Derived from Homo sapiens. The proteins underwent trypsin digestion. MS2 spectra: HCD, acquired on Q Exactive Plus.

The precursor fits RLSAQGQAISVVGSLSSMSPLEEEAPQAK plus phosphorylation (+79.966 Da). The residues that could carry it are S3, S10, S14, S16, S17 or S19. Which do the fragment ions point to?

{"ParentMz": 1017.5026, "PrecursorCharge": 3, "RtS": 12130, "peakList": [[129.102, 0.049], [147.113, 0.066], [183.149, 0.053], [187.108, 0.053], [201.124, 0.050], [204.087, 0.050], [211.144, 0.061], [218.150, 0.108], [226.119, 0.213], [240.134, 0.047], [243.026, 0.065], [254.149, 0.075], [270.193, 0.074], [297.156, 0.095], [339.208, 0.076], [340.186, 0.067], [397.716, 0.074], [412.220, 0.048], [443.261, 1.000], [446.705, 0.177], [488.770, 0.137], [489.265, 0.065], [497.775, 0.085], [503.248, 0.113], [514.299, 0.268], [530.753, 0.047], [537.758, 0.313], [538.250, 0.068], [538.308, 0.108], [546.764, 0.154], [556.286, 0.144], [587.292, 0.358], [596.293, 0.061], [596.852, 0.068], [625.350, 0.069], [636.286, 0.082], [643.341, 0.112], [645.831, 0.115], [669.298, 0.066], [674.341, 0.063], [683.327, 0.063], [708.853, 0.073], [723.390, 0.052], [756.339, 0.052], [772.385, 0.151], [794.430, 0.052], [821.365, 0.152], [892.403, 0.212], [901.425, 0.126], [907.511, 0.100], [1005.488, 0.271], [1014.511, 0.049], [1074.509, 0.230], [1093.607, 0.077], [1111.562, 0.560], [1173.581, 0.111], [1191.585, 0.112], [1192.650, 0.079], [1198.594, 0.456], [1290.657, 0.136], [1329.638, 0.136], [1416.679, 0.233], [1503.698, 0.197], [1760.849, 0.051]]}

The modification is placed on S3, which gives RLS[Phospho]AQGQAISVVGSLSSMSPLEEEAPQAK. The site that agrees with b8++ at 446.705, b8 at 892.403 and b9 at 1005.488 is S3 and not S10. Evidence: b8++ at 446.705, b10++ at 546.764 and b9 at 1005.488. Fits S3. Does not fit S14. Evidence: b8++ at 446.705, b9 at 1005.488 and y14 at 1503.698. Fits S3. Does not fit S16.

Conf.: confident, 99%
Marked peaks: 443.26 y4 | 1111.56 y10 | 1198.59 y11 | 587.29 b11-H2O++ | 537.76 b10-H2O++ | 1005.49 b9 | 514.30 y5 | 1416.68 y13 | 1074.51 b10-H2O | 226.12 internal PQ | 892.40 b8 | 1503.70 y14 | 446.71 b8++ | 546.76 b10++ | 821.37 b7 | 772.39 y7 | 556.29 y10++ | 1290.66 b12 | 1329.64 y12 | 901.43 y8 | 645.83 b12++ | 503.25 b9++ | 1191.59 b11 | 643.34 y6 | 1173.58 b11-H2O | 538.31 b5-H3PO4 | 218.15 y2 | 907.51 b9-H3PO4 | 297.16 internal APQ | 497.78 b10-H3PO4++ | 636.29 b5 | 1093.61 b11-H3PO4 | 270.19 b2 | 397.72 b8-H3PO4++ | 708.85 b14-H2O++ | 625.35 b13-H3PO4++ | 538.25 b10-NH3++ | 340.19 internal PLE | 147.11 y1 | 674.34 b13++ | 596.29 b11++ | 211.14 internal PL | 187.11 internal SV | 183.15 internal PL-CO | 794.43 b8-H3PO4 | 723.39 b7-H3PO4 | 1760.85 y17 | 201.12 y2-NH3 | 1014.51 y9 | 129.10 y1-H2O